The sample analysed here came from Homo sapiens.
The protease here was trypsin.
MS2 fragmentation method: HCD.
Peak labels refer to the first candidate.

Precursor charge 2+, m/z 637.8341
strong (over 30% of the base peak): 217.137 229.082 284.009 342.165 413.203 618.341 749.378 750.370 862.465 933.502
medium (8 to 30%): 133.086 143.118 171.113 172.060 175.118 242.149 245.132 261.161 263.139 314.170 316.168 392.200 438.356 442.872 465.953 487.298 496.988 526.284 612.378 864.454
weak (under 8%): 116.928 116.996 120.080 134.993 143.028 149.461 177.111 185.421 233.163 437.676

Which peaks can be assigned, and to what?
175.118: y1+ +R; 487.298: y4+ +QLA; 618.341: y5+ +M; 749.378: y6+ +M; 862.465: y7+ +L; 933.502: y8+ +A; 172.060: b1+ +(+42.01)-E; 229.082: b2+ +G; 342.165: b3+ +L; 413.203: b4+ +A; 526.284: b5+ +L; 314.170: a3+; 143.118: int GL-CO; 171.113: int GL; 217.137: int LM-CO; 242.149: int QL; 245.132: int LM; 316.168: int ALM

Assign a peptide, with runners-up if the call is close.
1) (+42.01)-EGLALMMQLAR (confidence 0.99)

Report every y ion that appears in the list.
y1, y4, y5, y6, y7 and y8.